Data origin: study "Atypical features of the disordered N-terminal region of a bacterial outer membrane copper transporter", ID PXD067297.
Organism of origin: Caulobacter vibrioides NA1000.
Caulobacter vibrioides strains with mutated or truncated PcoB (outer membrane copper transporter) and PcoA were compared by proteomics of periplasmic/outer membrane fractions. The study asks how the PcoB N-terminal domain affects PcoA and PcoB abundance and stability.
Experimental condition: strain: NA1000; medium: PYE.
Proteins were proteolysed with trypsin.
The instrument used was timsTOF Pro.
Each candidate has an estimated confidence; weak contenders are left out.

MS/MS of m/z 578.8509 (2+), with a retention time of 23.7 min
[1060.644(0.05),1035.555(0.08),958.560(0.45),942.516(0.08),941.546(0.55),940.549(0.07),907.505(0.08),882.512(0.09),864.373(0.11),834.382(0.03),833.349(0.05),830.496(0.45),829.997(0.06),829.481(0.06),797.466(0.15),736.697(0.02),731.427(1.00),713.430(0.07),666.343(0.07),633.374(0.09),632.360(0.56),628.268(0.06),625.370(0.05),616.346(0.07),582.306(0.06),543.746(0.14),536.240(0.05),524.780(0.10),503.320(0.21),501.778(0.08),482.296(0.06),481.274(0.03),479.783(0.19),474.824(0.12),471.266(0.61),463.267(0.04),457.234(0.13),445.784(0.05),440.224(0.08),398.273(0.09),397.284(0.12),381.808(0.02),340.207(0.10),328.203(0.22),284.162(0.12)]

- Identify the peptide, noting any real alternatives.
  VVQVVEDLKK
Match confidence: high, 99%

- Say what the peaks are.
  {"y8-NH3 2+": 471.266, "y8 2+": 479.783, "y4": 503.320, "y5": 632.360, "y6": 731.427, "y7": 830.496, "y8-H2O": 940.549, "y8": 958.560}

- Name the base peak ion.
  m/z 731.427 represents y6, namely the last 6 residues (VEDLKK), charge 1+.